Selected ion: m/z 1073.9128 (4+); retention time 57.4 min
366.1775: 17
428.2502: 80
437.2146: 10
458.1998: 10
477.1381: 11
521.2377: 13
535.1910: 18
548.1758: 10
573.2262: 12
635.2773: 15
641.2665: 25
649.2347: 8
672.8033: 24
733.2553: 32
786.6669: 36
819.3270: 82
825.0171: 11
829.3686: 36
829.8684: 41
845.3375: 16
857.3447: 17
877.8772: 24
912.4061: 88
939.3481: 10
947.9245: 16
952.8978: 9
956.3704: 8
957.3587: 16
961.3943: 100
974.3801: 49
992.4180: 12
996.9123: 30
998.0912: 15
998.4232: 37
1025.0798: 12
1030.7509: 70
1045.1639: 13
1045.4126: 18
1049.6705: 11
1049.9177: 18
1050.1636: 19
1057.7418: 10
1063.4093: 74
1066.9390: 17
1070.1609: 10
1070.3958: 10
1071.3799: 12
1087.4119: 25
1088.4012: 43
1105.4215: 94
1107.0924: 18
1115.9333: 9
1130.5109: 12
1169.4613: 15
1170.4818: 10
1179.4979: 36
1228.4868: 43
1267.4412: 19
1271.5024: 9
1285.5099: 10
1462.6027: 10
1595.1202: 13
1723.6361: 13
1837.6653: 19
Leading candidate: SQNQDSGQEMPS(+79.97)PDAANPQS(+79.97)AAPS(+79.97)PTDGDREDQSEPPSK
ID confidence: 80%
Neutral mass: 4291.622 Da
Annotated peaks: {"y4+": 428.25, "b4+": 458.20, "internal PS(+79.97)PD": 477.14, "internal PQS(+79.97)AA": 535.19, "internal PS(+79.97)PDA": 548.18, "b5+": 573.23, "y17+++": 641.27, "y12++": 672.80, "y22+++": 819.33, "y15++": 829.37, "y15++ isotope": 829.87, "b8+": 845.34, "y23+++": 857.34, "y17-H3PO4++": 912.41, "y18-H3PO4++": 947.92, "b9-H2O+": 956.37, "b9-NH3+": 957.36, "y17++": 961.39, "b9+": 974.38, "y18++": 996.91, "y29+++": 1063.41, "y20-H3PO4++": 1066.94, "b10-H2O+": 1087.41, "b10-NH3+": 1088.40, "b10+": 1105.42, "y30+++": 1107.09, "y20++": 1115.93, "y22-H3PO4++": 1179.50, "y22++": 1228.49, "b12-H3PO4+": 1271.50, "y23++": 1285.51, "b16+": 1723.64, "b17+": 1837.67}

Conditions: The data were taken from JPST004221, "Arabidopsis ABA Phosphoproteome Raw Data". The sample was prepared from Arabidopsis thaliana. Sample conditions: strain: Col-0; genotype: wild type; material: root; treatment: abscisic acid (ABA); dose: 50 µM; time: 0 min; extract: phosphopeptide enrichment (HAMMOC). Protease: trypsin. The instrument in this experiment was Q Exactive; ions were fragmented by HCD.